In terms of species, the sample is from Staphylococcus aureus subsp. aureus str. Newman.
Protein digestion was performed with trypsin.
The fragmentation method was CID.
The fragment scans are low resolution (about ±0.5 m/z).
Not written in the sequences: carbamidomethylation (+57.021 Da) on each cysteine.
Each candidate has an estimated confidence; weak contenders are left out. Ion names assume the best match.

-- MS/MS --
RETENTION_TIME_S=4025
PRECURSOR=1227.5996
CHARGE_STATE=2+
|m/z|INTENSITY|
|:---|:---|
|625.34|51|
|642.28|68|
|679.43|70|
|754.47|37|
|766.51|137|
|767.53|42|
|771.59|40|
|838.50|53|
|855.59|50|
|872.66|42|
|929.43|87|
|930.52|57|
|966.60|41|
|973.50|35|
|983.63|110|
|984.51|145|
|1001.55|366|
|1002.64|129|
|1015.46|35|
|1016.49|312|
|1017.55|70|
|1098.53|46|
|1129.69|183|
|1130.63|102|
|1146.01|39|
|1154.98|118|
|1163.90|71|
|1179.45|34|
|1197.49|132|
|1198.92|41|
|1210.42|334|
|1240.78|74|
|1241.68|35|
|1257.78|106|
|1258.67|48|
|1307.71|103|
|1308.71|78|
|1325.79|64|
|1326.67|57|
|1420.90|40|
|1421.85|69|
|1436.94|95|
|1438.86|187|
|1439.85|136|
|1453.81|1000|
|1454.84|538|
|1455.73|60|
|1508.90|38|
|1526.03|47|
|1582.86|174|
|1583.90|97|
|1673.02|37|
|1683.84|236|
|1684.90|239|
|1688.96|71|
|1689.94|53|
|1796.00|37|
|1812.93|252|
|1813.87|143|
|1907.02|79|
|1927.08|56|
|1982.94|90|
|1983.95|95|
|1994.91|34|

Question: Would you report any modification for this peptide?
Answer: Nope.

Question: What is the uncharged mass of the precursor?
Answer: 2453.185 Da [(m/z − 1.00728) × 2].

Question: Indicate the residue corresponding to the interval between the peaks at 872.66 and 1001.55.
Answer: That is a gap of 128.89, so it matches glutamate (E) (residue mass 129.04).

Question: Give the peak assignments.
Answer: y_6 679.43, y_7 +S 766.51, y_8 +Y 929.43, y_9 +S 1016.49, y_10 +L 1129.69, y_11 +Q 1257.78, y_13 +PV 1453.81, y_14 +E 1582.86, y_15 +T 1683.84, y_16 +E 1812.93, y_18 +GI 1982.94, b_7 771.59, b_8 +T 872.66, b_9 +E 1001.55, b_10 +P 1098.53, b_12 +VQ 1325.79, b_13 +L 1438.86, b_15 +SY 1688.96, b_17 +SM 1907.02, y_11-NH3 1240.78, y_16-NH3 1796.00, b_6-NH3 625.34, b_7-NH3 754.47, b_8-NH3 855.59, b_9-H2O 983.63, b_9-NH3 984.51, b_12-H2O 1307.71, b_13-H2O 1420.90, b_13-NH3 1421.85, b_14-NH3 1508.90, a_9 973.50, y_7 isotope 767.53, y_8 isotope 930.52, b_9 isotope 1002.64, y_9 isotope 1017.55, y_10 isotope 1130.63, y_11-NH3 isotope 1241.68, y_11 isotope 1258.67, b_12 isotope 1326.67, b_13 isotope 1439.85, y_13 isotope 1454.84, y_14 isotope 1583.90, y_15 isotope 1684.90, b_15 isotope 1689.94, y_16 isotope 1813.87, y_18 isotope 1983.95

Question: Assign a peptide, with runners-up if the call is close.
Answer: KNTQGIETEPVQLSYSMSAQDK [0.99]

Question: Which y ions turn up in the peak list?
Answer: y6, y7, y8, y9, y10, y11, y13, y14, y15, y16 and y18.

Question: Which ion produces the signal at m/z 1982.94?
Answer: Identity of m/z 1982.94: y_18 - the last 18 residues (GIETEPVQLSYSMSAQDK), charge 1+.